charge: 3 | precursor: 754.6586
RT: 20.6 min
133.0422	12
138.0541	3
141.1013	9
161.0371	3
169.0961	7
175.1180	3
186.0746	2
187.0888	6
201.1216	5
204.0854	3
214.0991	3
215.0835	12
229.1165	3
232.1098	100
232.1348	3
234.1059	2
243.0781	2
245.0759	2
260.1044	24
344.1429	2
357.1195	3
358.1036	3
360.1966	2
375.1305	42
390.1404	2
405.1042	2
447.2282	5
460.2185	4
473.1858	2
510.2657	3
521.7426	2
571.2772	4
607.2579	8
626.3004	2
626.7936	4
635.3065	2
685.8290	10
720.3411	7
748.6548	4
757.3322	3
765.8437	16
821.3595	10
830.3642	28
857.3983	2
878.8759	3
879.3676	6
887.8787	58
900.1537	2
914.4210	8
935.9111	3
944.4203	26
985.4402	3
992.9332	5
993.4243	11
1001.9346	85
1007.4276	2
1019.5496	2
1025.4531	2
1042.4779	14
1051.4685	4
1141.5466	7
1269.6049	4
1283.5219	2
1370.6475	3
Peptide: C[Carbamidomethyl]VDIDEC[Carbamidomethyl]TQVQH[Carbamidomethyl]LC[Carbamidomethyl]SQGR
Estimated confidence: moderate, 75%
Lower-ranked matches: none
Fragment assignments:
133.0422	12 a1
138.0541	3 ?
141.1013	9 ?
161.0371	3 ?
169.0961	7 ?
175.1180	3 y1
186.0746	2 ?
187.0888	6 ?
201.1216	5 int. DI-28
204.0854	3 ?
214.0991	3 ?
215.0835	12 ?
229.1165	3 int. DI
232.1098	100 a2
232.1348	3 ?
234.1059	2 ?
243.0781	2 ?
245.0759	2 int. DE
260.1044	24 b2
344.1429	2 int. DID
357.1195	3 b3-18
358.1036	3 ?
360.1966	2 y3
375.1305	42 b3
390.1404	2 int. C[Carbamidomethyl]TQ
405.1042	2 int. DEC[Carbamidomethyl]
447.2282	5 y4
460.2185	4 ?
473.1858	2 int. DIDE
510.2657	3 ?
521.7426	2 y8^2+
571.2772	4 y9^2+
607.2579	8 y5
626.3004	2 y10-18^2+
626.7936	4 y10-17^2+
635.3065	2 y10^2+
685.8290	10 y11^2+
720.3411	7 y6
748.6548	4 precursor-18^3+
757.3322	3 y12-17^2+
765.8437	16 y12^2+
821.3595	10 y13-18^2+
830.3642	28 y13^2+
857.3983	2 ?
878.8759	3 y14-18^2+
879.3676	6 y14-17^2+
887.8787	58 y14^2+
900.1537	2 ?
914.4210	8 y7
935.9111	3 y15-17^2+
944.4203	26 y15^2+
985.4402	3 ?
992.9332	5 y16-18^2+
993.4243	11 y16-17^2+
1001.9346	85 y16^2+
1007.4276	2 ?
1019.5496	2 ?
1025.4531	2 y8-17
1042.4779	14 y8
1051.4685	4 y17^2+
1141.5466	7 y9
1269.6049	4 y10
1283.5219	2 ?
1370.6475	3 y11

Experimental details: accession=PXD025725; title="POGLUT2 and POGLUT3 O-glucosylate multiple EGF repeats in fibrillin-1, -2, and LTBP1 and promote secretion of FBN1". The sample was taken from Homo sapiens. Sample details: strain: HEK293T; material: recombinant protein purified from conditioned medium; genotype: wild type; protein: LTBP1. Digestion protease: trypsin. Instrument and fragmentation method: Q Exactive, HCD.